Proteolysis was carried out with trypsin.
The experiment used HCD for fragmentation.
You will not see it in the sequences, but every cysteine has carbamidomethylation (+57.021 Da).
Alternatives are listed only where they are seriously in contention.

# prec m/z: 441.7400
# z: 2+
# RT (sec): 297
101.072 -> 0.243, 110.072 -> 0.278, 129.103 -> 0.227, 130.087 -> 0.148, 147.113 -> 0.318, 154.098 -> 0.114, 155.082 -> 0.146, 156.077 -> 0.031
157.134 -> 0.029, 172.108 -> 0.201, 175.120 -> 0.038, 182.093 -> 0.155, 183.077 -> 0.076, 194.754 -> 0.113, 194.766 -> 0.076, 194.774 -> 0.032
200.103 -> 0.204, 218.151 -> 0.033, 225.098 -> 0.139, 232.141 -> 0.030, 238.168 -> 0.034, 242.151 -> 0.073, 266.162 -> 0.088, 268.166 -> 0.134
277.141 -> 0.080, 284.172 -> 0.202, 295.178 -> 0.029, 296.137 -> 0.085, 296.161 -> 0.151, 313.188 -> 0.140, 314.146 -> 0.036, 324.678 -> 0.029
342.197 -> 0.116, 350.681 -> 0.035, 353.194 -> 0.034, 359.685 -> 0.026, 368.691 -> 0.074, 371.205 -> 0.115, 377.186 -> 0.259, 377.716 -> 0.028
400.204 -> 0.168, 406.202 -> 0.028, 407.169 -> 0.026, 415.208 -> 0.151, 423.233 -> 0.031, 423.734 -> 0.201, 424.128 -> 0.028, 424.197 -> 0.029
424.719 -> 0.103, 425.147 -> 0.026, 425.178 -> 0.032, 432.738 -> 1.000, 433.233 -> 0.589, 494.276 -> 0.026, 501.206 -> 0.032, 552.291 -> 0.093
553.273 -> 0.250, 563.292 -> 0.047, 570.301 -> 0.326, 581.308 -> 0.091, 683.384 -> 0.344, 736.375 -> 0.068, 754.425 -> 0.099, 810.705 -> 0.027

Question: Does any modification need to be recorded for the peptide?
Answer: No, none to report.

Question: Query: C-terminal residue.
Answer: K (lysine).

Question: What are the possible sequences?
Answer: QAIQASHK
Probability: 0.90
Also possible: nothing close

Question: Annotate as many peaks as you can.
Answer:
| m/z | ion |
|---|---|
| 101.07 | a1 |
| 110.07 | immonium H |
| 129.10 | y1-H2O |
| 130.09 | y1-NH3 |
| 147.11 | y1 |
| 172.11 | a2 |
| 182.09 | b2-H2O |
| 183.08 | b2-NH3 |
| 200.10 | b2 |
| 225.10 | internal-SH |
| 242.15 | internal-IQ |
| 266.16 | y2-H2O |
| 277.14 | y5-NH3^2+ |
| 284.17 | y2 |
| 295.18 | b3-H2O |
| 296.14 | internal-ASH |
| 296.16 | b3-NH3 |
| 313.19 | b3 |
| 342.20 | y6^2+ |
| 353.19 | y3-H2O |
| 359.69 | b7-H2O^2+ |
| 368.69 | b7^2+ |
| 371.21 | y3 |
| 377.72 | y7^2+ |
| 423.23 | b4-H2O |
| 424.20 | internal-QASH |
| 432.74 | p-H2O^2+ |
| 433.23 | p-NH3^2+ |
| 494.28 | b5-H2O |
| 552.29 | y5-H2O |
| 553.27 | y5-NH3 |
| 570.30 | y5 |
| 581.31 | b6-H2O |
| 683.38 | y6 |
| 736.38 | b7 |
| 754.43 | y7 |

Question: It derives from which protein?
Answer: Complement component C6 (C6, P13671), residues 301 to 308.

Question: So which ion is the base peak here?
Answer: m/z: 432.738 | Ion: p-H2O^2+ | Description: the whole peptide after loss of water

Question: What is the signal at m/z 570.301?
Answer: m/z 570.301 is assigned as y5, that is, the last 5 residues (QASHK), charge 1+.

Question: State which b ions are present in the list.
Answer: b2, b3 and b7.